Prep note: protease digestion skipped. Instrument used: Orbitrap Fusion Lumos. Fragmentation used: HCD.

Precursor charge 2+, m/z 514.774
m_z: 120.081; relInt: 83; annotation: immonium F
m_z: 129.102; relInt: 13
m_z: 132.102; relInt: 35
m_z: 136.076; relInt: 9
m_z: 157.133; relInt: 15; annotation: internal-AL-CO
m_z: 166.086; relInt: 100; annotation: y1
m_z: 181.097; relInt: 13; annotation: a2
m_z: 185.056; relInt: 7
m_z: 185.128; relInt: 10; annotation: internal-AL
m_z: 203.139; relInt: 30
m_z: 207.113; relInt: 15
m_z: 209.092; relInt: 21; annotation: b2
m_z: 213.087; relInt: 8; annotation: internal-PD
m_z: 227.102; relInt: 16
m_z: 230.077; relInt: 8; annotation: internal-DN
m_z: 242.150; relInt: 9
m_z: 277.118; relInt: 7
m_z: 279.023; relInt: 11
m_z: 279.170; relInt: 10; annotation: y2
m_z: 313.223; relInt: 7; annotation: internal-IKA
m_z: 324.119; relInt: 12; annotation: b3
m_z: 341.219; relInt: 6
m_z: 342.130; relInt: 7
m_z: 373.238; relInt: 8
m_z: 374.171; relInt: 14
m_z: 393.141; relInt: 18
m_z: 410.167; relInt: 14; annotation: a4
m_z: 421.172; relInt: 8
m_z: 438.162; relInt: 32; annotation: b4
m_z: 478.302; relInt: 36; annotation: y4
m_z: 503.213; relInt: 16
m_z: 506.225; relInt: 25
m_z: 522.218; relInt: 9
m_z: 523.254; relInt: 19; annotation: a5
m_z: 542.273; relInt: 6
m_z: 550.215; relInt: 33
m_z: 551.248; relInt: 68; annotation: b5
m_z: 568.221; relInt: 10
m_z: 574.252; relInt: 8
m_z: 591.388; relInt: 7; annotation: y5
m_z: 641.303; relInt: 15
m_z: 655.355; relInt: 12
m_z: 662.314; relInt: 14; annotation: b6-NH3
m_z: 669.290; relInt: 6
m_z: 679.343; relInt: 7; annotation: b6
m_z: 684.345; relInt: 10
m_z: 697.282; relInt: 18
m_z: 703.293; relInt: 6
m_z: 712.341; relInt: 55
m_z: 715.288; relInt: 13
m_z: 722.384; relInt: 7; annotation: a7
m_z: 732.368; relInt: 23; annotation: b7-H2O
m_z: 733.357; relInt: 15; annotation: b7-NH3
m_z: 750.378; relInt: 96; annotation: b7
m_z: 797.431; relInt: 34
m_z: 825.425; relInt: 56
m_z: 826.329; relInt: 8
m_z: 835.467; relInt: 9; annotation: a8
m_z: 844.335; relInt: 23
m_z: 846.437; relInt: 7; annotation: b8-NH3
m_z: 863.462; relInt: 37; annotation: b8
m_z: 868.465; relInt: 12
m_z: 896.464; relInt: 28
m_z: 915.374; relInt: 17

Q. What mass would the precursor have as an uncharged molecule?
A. That works out to 1027.533 Da: (m/z − 1.00728) × 2.

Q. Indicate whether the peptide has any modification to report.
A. Yes, report cyclisation to pyroglutamate on the N-terminus.

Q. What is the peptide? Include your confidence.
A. [Gln->pyro-Glu]-QPDNIKALF, confident